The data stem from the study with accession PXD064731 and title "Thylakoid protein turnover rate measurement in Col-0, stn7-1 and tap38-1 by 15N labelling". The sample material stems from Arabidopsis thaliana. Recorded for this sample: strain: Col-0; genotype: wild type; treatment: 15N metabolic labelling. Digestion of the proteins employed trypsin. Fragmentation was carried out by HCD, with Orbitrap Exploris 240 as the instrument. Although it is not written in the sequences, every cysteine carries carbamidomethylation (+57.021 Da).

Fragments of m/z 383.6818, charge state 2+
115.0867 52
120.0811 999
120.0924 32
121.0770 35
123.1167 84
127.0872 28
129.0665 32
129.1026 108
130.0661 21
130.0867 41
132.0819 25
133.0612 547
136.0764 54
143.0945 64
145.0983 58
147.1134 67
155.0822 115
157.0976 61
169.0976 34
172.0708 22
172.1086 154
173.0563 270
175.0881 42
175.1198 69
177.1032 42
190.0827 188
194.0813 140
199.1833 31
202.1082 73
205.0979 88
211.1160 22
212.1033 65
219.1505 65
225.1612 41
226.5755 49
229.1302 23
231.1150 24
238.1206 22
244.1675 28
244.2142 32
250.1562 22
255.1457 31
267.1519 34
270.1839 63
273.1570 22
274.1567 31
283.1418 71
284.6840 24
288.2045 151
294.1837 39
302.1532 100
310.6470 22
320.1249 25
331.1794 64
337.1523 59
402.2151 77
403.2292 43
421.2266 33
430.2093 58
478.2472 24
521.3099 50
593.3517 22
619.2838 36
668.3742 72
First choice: AGPGFFGN
Probability: 0.98
Could also be: none
Modifications: none
Intensity explained: 55%
Bonds covered: 5 of 7
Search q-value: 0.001
Precursor neutral mass: 765.349 Da
Order taken from the database: A1-G2, P3-G4
Explained peaks:
115.0867 52 ?
120.0811 999 imm. F
120.0924 32 ?
121.0770 35 ?
123.1167 84 ?
127.0872 28 int GP-CO
129.0665 32 b2
129.1026 108 ?
130.0661 21 ?
130.0867 41 ?
132.0819 25 ?
133.0612 547 y1
136.0764 54 ?
143.0945 64 ?
145.0983 58 ?
147.1134 67 ?
155.0822 115 int GP
157.0976 61 ?
169.0976 34 ?
172.0708 22 y2-H2O
172.1086 154 ?
173.0563 270 y2-NH3
175.0881 42 ?
175.1198 69 ?
177.1032 42 int GF-CO
190.0827 188 y2
194.0813 140 ?
199.1833 31 ?
202.1082 73 ?
205.0979 88 int GF
211.1160 22 ?
212.1033 65 int GPG
219.1505 65 ?
225.1612 41 ?
226.5755 49 ?
229.1302 23 ?
231.1150 24 ?
238.1206 22 ?
244.1675 28 ?
244.2142 32 ?
250.1562 22 ?
255.1457 31 a4
267.1519 34 ?
270.1839 63 ?
273.1570 22 ?
274.1567 31 ?
283.1418 71 b4
284.6840 24 ?
288.2045 151 ?
294.1837 39 ?
302.1532 100 int PGF
310.6470 22 ?
320.1249 25 y3-NH3
331.1794 64 ?
337.1523 59 y3
402.2151 77 a5
403.2292 43 ?
421.2266 33 ?
430.2093 58 b5
478.2472 24 ?
521.3099 50 ?
593.3517 22 ?
619.2838 36 ?
668.3742 72 ?